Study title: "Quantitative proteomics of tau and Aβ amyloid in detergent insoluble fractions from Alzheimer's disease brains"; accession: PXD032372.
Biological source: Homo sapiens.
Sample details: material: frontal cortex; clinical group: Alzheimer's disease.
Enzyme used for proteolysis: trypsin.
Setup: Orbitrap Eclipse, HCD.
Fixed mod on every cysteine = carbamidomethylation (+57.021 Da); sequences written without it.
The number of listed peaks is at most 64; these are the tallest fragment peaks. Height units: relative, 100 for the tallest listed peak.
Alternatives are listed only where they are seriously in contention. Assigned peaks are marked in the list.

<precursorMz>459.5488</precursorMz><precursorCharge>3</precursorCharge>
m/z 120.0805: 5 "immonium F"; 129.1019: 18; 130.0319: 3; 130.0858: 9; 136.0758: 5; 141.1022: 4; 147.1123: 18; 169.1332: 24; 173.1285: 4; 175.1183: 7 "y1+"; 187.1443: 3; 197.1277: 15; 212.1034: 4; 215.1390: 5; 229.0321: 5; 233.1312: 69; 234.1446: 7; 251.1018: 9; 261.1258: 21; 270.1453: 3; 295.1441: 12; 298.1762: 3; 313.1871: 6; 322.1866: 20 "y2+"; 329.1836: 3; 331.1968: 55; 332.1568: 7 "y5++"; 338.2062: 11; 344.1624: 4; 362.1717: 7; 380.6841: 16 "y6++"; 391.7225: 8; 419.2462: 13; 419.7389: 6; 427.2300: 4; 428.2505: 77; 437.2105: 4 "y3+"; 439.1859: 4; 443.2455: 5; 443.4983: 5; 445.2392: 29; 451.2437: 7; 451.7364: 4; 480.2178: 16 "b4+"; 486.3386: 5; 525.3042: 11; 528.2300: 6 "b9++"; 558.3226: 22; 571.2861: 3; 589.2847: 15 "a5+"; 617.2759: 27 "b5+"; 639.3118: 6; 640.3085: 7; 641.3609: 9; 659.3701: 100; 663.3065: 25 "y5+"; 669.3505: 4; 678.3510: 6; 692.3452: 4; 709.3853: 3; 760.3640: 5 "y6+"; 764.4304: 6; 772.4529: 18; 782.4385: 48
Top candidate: [-17.0265]-QPDRHPPEDFR - 99%
Mods: cyclisation to pyroglutamate on the N-terminus | Chemical formula: C60H85N19O19 | Precursor error: -1.7 ppm | Share of listed intensity explained: 17% | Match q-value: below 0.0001 | Organism: Homo sapiens | Precursor neutral mass: 1375.625 Da | Order taken from the database: Q1-R4, P7-E8
Probably co-isolated: M[+15.9949]LTINPSK, charge 2, m/z 460.25; its peaks: y1+ = 147.1123, y2+ = 234.1446, b2+ = 261.1258, y3+ = 331.1968, b3+ = 362.1717, y4+ = 445.2392, y5+ = 558.3226, y6+ = 659.3701, y7+ = 772.4529